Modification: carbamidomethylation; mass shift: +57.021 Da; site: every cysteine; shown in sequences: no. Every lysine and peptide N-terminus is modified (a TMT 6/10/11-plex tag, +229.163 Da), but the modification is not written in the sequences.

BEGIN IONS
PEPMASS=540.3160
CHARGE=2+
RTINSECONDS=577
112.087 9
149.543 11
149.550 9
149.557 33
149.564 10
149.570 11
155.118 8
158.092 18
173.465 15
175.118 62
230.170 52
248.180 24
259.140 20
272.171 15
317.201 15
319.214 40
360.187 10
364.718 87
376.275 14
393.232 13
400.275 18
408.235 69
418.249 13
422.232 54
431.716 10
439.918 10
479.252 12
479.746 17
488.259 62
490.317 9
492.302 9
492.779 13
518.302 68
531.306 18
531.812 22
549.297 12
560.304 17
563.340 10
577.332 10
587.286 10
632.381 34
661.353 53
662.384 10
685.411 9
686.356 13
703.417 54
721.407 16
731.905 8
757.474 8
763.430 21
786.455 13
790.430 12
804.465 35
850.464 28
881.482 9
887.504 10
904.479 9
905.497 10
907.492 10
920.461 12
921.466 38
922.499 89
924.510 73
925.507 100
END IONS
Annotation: 175.118: y1+, 703.417: b5+, 230.170: cleaved tag, 804.465: b6+, 632.381: b4+, 531.812: prec-H2O++ 13C, 763.430: y7+, 259.140: y2-NH3+, 531.306: prec-H2O++, 158.092: y1-NH3+, 317.201: b1+, 786.455: b6-H2O+, 418.249: b2+, 549.297: y5+, 360.187: y3-NH3+, 662.384: y6+, 887.504: b7-H2O+, 112.087: immonium R-NH3, 685.411: b5-H2O+
ID: STLTATTR, probability 99%
Molecular formula: C42[13C]4H83N12[15N]O16
Mass error: -1.0 ppm
Matched intensity: 27%
Protein: serine--tRNA ligase (CTHT_0028030, G0S7G2)
Measured neutral mass: 1078.617 Da
Peptide ends: one end was not made by the enzyme
Residues the ladder does not order: none

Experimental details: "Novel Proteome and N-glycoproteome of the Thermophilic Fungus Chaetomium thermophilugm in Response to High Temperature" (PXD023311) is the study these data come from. Material from Thermochaetoides thermophila was analysed. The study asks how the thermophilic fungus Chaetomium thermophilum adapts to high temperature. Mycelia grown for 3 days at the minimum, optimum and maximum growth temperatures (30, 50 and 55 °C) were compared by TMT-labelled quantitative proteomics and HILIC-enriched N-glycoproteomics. The proteins were cleaved with trypsin. Spectra from Q Exactive Plus, fragmentation method HCD.